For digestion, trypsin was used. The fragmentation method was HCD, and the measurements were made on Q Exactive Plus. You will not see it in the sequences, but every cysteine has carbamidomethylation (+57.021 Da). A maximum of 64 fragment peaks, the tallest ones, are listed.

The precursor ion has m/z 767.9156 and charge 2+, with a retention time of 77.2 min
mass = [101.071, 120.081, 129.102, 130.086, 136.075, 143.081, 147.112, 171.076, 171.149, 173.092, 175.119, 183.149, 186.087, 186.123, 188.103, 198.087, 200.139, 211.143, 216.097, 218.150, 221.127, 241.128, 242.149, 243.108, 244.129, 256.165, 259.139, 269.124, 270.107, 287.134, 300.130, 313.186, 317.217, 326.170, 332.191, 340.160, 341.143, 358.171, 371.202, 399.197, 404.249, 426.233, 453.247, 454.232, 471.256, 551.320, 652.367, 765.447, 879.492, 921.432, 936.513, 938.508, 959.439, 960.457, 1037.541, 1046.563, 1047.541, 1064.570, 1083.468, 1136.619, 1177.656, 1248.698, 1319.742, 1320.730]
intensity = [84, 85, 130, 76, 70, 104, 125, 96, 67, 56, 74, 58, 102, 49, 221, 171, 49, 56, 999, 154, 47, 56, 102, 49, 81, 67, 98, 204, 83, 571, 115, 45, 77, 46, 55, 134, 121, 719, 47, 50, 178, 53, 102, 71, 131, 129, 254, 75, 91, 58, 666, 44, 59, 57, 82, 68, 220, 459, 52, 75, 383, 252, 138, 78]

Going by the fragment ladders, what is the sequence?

Neutral precursor mass: 1533.817 Da, from m/z 767.9156 at charge 2+.

y series from the C-terminal end, starting value H2O + H+ (19.018):
y1 147.112: +128.094 = K
y2 218.150: +71.038 = A
y3 317.217: +99.067 = V
y4 404.249: +87.032 = S
y5 551.320: +147.071 = F
y6 652.367: +101.047 = T
y7 765.447: +113.080 = L/I
y8 879.492: +114.045 = N
y9 936.513: +57.021 = G
y10 1064.570: +128.057 = Q
y11 1177.656: +113.086 = L/I
y12 1248.698: +71.042 = A
Interval from the last y ion to the full peptide (MH+): 286.13 = a gap (residues unknown)

From a start of one proton (1.007), the b ions read from the N-terminal end:
b2 216.097: +215.090 = possibly N + T, or Q + S (order not shown)
b3 287.134: +71.037 = A
b4 358.171: +71.037 = A
b5 471.256: +113.085 = L/I

Partial sequence: [215.090 Da]AALQGNLTFSVAK. Mass does not tell L from I, so L stands for either.

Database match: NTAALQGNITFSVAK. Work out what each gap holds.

215.090: NT, 215.091 by calculation
Peptide mass: 1533.815 Da (calculated).

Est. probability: 99%
Identified fragments:
| m/z | ion |
|---|---|
| 101.071 | Q immonium |
| 120.081 | F immonium |
| 129.102 | y1-H2O |
| 130.086 | y1-NH3 |
| 143.081 | int(AA) |
| 147.112 | y1 |
| 173.092 | int(TA) |
| 186.087 | int(QG) |
| 188.103 | a2 |
| 198.087 | b2-H2O |
| 200.139 | y2-H2O |
| 216.097 | b2 |
| 218.150 | y2 |
| 242.149 | int(LQ) |
| 244.129 | int(TAA) |
| 256.165 | int(AAL) |
| 259.139 | a3 |
| 269.124 | b3-H2O |
| 270.107 | b3-NH3 |
| 287.134 | b3 |
| 300.130 | int(QGN) |
| 313.186 | int(ALQ) |
| 317.217 | y3 |
| 340.160 | b4-H2O |
| 341.143 | b4-NH3 |
| 358.171 | b4 |
| 404.249 | y4 |
| 453.247 | b5-H2O |
| 454.232 | b5-NH3 |
| 471.256 | b5 |
| 551.320 | y5 |
| 652.367 | y6 |
| 765.447 | y7 |
| 879.492 | y8 |
| 936.513 | y9 |
| 1046.563 | y10-H2O |
| 1047.541 | y10-NH3 |
| 1064.570 | y10 |
| 1177.656 | y11 |
| 1248.698 | y12 |